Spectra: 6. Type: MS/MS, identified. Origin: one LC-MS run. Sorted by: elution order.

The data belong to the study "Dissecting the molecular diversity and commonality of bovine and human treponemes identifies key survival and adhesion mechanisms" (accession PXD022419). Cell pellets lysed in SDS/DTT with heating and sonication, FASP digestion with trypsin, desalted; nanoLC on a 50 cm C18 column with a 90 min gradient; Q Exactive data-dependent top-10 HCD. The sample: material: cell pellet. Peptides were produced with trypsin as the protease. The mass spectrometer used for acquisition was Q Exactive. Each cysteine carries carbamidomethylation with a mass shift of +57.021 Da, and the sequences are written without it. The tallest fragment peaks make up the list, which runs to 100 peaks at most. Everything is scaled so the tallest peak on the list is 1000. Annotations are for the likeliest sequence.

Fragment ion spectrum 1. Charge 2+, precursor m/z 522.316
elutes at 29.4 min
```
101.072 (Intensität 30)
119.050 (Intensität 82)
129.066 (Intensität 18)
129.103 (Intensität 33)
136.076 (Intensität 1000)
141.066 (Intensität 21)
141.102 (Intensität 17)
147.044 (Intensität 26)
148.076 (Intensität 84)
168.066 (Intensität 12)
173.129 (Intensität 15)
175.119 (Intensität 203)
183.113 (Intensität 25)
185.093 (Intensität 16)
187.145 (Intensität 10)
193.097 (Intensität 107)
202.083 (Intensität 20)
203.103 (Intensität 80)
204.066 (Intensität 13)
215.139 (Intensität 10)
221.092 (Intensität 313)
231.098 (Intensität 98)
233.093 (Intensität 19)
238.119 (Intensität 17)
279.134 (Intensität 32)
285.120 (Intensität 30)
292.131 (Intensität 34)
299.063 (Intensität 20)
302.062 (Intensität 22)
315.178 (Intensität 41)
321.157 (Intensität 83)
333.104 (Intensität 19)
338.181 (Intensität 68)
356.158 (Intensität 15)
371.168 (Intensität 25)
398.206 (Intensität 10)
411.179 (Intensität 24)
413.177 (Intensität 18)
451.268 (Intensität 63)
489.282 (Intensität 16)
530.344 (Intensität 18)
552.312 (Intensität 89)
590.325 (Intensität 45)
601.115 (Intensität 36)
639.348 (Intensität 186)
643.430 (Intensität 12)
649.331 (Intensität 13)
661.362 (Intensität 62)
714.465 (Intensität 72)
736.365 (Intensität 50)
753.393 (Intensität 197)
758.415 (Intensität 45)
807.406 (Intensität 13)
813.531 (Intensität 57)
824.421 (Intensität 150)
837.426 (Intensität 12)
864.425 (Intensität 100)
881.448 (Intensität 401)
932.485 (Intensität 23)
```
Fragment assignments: 175.119 (y(1)), 203.103 (a(2)), 231.098 (b(2)), 530.344 (y(4)), 643.430 (y(5)), 714.465 (y(6)), 813.531 (y(7))
Best candidate: TEVALNIKR
Certainty: 90%
Monoisotopic mass: 1042.6135 Da | Bond coverage: 5 of 8 | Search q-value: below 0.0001
Apparently also in the isolation window: YGANSTIYR [z=2] - 221.092 (b(2)), 292.131 (b(3)), 338.181 (y(2)), 451.268 (y(3)), 552.312 (y(4)), 639.348 (y(5)), 753.393 (y(6)), 881.448 (y(8))

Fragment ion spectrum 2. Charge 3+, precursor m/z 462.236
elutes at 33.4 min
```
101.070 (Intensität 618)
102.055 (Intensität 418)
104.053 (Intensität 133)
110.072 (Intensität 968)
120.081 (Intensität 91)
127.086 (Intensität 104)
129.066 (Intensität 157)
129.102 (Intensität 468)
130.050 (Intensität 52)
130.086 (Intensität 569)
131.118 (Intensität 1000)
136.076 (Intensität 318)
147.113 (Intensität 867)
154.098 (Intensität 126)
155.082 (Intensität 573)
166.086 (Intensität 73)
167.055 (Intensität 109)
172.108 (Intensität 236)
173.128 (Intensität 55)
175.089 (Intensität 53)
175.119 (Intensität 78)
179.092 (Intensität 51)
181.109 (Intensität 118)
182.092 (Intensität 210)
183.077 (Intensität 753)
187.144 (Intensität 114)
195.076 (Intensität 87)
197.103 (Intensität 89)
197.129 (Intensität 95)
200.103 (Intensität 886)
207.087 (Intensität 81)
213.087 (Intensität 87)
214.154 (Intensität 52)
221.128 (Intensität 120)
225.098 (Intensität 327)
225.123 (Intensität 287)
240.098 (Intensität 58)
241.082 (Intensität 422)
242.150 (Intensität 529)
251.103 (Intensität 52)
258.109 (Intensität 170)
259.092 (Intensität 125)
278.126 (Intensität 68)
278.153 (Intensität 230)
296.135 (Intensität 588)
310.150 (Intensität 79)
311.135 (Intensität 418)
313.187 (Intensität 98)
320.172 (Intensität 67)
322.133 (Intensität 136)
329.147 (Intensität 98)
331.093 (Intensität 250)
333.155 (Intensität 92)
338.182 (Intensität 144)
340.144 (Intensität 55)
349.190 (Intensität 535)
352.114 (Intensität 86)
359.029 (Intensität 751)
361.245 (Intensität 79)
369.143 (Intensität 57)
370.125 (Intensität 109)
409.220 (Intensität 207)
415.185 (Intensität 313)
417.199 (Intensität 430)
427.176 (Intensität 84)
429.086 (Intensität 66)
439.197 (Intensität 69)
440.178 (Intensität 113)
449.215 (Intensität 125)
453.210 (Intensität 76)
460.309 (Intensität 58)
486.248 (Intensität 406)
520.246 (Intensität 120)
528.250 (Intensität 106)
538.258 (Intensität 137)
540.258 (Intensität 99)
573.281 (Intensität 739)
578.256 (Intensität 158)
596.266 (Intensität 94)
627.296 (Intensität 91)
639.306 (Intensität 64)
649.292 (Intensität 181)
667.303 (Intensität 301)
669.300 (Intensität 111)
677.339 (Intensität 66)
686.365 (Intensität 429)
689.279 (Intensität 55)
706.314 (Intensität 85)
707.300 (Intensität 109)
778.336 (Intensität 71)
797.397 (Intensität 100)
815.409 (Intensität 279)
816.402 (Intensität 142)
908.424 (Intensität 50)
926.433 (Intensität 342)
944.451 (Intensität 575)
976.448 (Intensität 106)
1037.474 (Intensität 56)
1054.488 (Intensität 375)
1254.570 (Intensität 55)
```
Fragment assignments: 101.070 (immonium Q), 102.055 (immonium E), 104.053 (immonium M), 110.072 (immonium H), 129.102 (y(1)-H2O), 130.086 (y(1)-NH3), 147.113 (y(1)), 214.154 (a(2)), 225.123 (b(2)-NH3), 242.150 (b(2)), 278.126 (SHA-H2O internal), 278.153 (y(2)), 296.135 (SHA internal), 311.135 (AQE-H2O internal), 313.187 (b(3)), 320.172 (LSH-H2O internal), 329.147 (AQE internal), 338.182 (LSH internal), 340.144 (HAM internal), 349.190 (y(3)), 409.220 (LSHA internal), 427.176 (SHAM internal), 486.248 (y(4)), 528.250 (y(9)-NH3^2), 573.281 (y(5)), 627.296 (y(11)-H2O^2), 686.365 (y(6)), 797.397 (y(7)-H2O), 815.409 (y(7)), 926.433 (y(8)-H2O), 944.451 (y(8)), 1254.570 (y(11)-NH3)
Best candidate: IQAQEELSHAMK
Certainty: 99%
Monoisotopic mass: 1383.6816 Da | Bond coverage: 10 of 11 | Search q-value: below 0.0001

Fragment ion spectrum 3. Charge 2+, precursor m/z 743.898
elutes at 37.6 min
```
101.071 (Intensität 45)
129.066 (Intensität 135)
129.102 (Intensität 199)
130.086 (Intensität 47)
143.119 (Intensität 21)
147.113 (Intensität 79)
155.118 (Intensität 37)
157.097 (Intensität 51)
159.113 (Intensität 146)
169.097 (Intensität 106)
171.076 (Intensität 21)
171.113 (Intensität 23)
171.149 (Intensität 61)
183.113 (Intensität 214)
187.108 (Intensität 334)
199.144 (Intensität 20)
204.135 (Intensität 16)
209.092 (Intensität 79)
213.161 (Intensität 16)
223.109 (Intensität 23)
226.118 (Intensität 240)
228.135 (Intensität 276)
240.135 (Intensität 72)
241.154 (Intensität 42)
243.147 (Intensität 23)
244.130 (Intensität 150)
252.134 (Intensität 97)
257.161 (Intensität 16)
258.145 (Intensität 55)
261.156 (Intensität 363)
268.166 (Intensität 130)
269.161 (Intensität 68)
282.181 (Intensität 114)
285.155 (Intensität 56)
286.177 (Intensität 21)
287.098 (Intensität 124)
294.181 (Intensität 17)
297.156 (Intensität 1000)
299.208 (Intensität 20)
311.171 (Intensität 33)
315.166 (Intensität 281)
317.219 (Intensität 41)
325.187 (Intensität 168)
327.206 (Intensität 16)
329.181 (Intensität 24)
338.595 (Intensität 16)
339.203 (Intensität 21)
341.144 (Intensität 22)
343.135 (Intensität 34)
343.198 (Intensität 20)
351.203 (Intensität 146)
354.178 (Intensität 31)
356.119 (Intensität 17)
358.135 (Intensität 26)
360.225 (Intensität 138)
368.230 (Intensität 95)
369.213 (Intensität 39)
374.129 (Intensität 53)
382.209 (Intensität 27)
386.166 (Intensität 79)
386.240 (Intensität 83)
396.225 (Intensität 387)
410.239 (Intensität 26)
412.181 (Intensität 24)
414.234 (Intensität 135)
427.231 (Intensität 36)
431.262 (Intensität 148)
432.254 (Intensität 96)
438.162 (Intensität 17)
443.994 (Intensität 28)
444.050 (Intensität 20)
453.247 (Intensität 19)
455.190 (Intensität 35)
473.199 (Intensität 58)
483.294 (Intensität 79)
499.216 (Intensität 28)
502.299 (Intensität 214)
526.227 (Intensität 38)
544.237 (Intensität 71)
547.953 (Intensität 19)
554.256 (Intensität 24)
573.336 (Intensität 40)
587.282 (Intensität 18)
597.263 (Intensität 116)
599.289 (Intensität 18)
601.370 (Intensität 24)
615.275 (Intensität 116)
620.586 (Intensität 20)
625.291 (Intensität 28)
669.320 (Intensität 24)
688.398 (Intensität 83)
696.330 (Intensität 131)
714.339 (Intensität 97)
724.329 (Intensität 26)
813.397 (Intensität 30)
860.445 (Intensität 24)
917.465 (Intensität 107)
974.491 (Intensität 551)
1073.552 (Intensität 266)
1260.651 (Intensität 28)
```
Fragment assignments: 101.071 (a(2)), 129.066 (b(2)), 129.102 (y(1)-H2O), 130.086 (y(1)-NH3), 143.119 (AV-CO internal), 147.113 (y(1)), 157.097 (VG internal), 159.113 (VS-CO internal), 169.097 (VS-H2O internal), 171.113 (AV internal), 171.149 (VV-CO internal), 187.108 (VS internal), 199.144 (VV internal), 228.135 (b(3)), 240.135 (AVS-H2O internal), 243.147 (y(2)-H2O), 244.130 (y(2)-NH3), 258.145 (AVS internal), 261.156 (y(2)), 268.166 (VSV-H2O internal), 285.155 (AVN internal), 286.177 (VSV internal), 287.098 (GGGD internal), 297.156 (b(4)-H2O), 315.166 (b(4)), 329.181 (SVAA internal), 343.198 (y(3)-NH3), 360.225 (y(3)), 386.240 (a(5)), 396.225 (b(5)-H2O), 414.234 (b(5)), 431.262 (y(4)), 502.299 (y(5)), 601.370 (y(6)), 688.398 (y(7)), 860.445 (y(9)), 917.465 (y(10)), 974.491 (y(11)), 1073.552 (y(12))
Best candidate: GAVSVVGGGDSVAAVNK
Certainty: 99%
Monoisotopic mass: 1485.7787 Da | Bond coverage: 14 of 16 | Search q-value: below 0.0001

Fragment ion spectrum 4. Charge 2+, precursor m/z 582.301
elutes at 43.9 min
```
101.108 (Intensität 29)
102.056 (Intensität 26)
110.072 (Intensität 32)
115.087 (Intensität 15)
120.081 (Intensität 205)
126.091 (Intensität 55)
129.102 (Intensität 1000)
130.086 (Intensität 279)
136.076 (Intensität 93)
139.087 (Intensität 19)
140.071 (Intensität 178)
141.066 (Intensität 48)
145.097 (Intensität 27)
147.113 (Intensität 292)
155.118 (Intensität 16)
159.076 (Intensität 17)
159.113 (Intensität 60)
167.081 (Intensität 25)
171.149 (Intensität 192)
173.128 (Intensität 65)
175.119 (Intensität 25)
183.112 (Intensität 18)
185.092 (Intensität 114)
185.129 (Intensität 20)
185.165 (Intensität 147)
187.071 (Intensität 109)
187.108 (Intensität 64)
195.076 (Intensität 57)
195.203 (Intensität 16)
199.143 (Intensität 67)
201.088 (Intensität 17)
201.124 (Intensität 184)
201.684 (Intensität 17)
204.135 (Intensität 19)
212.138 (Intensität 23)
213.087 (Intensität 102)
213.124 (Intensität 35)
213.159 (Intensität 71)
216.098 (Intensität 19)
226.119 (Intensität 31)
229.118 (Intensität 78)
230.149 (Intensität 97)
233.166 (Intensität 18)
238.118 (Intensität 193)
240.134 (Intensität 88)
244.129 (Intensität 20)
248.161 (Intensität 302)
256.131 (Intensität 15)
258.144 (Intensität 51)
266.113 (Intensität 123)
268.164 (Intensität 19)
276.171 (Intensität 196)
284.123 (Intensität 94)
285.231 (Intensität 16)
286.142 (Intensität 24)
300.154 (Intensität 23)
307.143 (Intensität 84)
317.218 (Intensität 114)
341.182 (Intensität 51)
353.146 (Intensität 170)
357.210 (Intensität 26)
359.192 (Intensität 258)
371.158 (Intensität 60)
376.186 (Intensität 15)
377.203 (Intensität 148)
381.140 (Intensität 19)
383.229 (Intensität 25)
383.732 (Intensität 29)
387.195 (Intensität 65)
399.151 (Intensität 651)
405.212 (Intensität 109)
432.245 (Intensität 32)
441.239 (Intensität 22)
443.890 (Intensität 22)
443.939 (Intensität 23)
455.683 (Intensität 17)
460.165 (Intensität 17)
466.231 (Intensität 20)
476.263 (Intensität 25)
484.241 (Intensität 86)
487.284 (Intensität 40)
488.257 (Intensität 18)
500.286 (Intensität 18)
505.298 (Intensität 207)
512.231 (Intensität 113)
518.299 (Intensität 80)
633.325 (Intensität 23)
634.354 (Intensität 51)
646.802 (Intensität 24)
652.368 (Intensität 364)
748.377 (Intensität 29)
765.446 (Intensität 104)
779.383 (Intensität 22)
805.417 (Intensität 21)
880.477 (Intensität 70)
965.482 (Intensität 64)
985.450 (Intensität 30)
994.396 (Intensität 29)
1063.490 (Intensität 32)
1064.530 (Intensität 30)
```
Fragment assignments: 101.108 (a(1)), 102.056 (immonium E), 129.102 (y(1)-H2O), 130.086 (y(1)-NH3), 147.113 (y(1)), 187.108 (y(2)-NH3), 204.135 (y(2)), 230.149 (a(2)), 240.134 (b(2)-H2O), 244.129 (y(3)-NH3), 258.144 (b(2)), 341.182 (b(3)-H2O), 359.192 (b(3)), 748.377 (y(7)), 805.417 (y(8))
Best candidate: KETGKETEGGK
Certainty: 98%
Monoisotopic mass: 1162.5830 Da | Bond coverage: 5 of 10 | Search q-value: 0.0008

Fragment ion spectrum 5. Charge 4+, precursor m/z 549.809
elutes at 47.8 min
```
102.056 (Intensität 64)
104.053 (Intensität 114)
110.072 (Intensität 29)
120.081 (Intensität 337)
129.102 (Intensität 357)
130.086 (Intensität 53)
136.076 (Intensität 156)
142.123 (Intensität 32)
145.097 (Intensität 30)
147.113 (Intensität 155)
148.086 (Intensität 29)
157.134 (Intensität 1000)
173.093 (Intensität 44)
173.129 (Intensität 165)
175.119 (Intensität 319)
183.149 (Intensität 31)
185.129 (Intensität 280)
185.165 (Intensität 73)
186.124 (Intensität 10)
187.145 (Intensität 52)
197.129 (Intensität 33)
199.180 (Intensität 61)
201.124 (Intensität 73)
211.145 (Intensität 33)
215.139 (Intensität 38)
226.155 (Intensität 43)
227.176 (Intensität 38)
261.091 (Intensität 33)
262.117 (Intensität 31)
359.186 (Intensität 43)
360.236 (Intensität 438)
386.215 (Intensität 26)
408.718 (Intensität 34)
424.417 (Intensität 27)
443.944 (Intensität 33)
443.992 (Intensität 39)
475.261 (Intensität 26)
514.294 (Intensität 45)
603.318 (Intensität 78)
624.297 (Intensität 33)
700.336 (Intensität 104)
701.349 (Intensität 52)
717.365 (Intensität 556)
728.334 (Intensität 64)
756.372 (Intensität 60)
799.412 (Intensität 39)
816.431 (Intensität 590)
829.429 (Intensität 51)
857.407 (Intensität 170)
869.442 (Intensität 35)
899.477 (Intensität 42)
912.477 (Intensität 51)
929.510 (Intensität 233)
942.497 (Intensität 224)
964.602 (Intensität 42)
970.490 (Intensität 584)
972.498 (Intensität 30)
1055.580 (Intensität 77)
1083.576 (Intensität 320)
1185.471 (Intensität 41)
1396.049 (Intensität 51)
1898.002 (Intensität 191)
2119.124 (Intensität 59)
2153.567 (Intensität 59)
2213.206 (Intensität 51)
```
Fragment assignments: 102.056 (immonium E), 157.134 (a(2)), 175.119 (y(1)), 185.129 (b(2)), 186.124 (GK internal), 187.145 (IT-CO internal), 197.129 (IT-H2O internal), 199.180 (LI-CO internal), 215.139 (IT internal), 227.176 (LI internal), 359.186 (y(6)^2), 360.236 (y(3)), 408.718 (y(7)^2), 475.261 (y(4)), 603.318 (y(5)), 700.336 (y(6)-NH3), 717.365 (y(6)), 799.412 (y(7)-NH3), 816.431 (y(7)), 899.477 (y(17)^2), 912.477 (y(8)-NH3), 929.510 (y(8)), 1055.580 (a(11)), 1083.576 (b(11))
Best candidate: ALITEGLRGDGAILVNQDGKR
Certainty: 99%
Monoisotopic mass: 2195.2022 Da | Bond coverage: 10 of 20 | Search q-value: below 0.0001

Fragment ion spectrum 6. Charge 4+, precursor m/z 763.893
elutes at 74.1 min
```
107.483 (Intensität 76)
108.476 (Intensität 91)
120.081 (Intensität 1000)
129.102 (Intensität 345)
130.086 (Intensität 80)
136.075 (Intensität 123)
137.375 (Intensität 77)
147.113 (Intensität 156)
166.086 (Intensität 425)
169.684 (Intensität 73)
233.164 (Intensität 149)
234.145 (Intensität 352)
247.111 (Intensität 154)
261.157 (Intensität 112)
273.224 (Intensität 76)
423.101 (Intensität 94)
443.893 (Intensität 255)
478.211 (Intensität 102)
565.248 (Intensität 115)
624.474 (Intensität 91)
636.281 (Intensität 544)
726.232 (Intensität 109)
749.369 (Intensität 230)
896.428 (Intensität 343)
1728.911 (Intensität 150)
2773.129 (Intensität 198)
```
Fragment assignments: 120.081 (immonium F), 129.102 (y(1)-H2O), 130.086 (y(1)-NH3), 147.113 (y(1)), 233.164 (LF-CO internal), 234.145 (y(2)), 247.111 (b(2)), 261.157 (LF internal), 478.211 (y(4)), 565.248 (y(5)), 636.281 (y(6)), 749.369 (y(7)), 896.428 (y(8))
Best candidate: VM(ox)AGLDSTITPGKVEDISAAALFLASDESK
Certainty: 90%
Monoisotopic mass: 3051.5322 Da | Bond coverage: 8 of 29 | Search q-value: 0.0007